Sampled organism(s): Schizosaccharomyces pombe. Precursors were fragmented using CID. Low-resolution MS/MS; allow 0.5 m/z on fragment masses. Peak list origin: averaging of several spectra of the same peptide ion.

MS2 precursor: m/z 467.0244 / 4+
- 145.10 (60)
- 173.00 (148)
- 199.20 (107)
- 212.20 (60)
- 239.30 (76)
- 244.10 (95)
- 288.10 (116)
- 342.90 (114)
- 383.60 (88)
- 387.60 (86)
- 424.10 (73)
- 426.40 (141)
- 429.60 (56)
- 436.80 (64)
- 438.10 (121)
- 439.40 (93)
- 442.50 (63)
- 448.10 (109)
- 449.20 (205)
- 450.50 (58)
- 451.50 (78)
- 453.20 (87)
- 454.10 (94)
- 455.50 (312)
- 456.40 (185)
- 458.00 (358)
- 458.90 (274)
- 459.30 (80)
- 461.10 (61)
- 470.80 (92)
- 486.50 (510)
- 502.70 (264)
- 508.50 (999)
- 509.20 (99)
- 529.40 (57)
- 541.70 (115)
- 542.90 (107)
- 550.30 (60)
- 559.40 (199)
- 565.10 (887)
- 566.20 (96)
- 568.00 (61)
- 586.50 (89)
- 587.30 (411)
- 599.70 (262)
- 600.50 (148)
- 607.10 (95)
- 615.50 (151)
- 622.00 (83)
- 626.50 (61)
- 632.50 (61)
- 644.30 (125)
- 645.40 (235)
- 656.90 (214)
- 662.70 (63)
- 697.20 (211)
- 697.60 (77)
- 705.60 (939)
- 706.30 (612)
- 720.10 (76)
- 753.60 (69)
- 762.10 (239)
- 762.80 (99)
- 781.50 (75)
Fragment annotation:
486.50 → y_8++
656.90 → y_11++ +NNL
705.60 → y_12++ +P
470.80 → y_12+++
762.10 → y_13++ +L
508.50 → y_13+++
173.00 → b_2 +TA
244.10 → b_3 +A
781.50 → b_8
448.10 → b_9++ +L
145.10 → a_2
565.10 → b_11++ or y_15+++
Possible sequences:
#1 TAAVLPNNLPHLQHLVK	99%
Chemical formula: C85H141N25O22
Taxon: Schizosaccharomyces pombe
Stretches of unproven order: T1-A2, P10-K17